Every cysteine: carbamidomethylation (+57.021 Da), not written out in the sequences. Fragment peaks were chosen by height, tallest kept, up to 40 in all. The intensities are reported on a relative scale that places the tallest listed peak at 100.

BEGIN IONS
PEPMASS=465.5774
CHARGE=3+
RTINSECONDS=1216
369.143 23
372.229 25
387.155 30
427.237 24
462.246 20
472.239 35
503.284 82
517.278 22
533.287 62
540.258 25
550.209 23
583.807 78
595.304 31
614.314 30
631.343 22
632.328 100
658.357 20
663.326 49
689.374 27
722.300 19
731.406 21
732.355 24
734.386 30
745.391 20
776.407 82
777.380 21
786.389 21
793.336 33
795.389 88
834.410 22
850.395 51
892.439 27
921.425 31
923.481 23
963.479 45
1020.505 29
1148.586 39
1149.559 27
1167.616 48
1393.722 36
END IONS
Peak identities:
mz,ion
427.237,y11 3+
462.246,y8 2+
472.239,b4
503.284,y5
583.807,y10 2+
614.314,y6-H2O
631.343,y11-H2O 2+
632.328,y6
745.391,b6-H2O
777.380,y7-H2O
795.389,y7
892.439,b7
923.481,y8
963.479,b8
1020.505,y9-H2O
1148.586,y10-H2O
1149.559,b10
Best candidate: DLKDKYEADAVK
Est. probability: 0.99
Modified residues: none | Calculated monoisotopic mass: 1393.7089 Da | Error: +1.0 ppm | Backbone bonds with an ion: 8 of 11 | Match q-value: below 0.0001 | Residues whose order the peaks leave open: K3-D4, D9-A10, V11-K12

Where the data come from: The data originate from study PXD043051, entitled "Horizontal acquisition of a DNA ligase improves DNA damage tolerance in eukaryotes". The analysed material came from Adineta vaga. The sample: material: whole animal soluble protein extract. Proteins were proteolysed with trypsin. Measured on timsTOF Pro.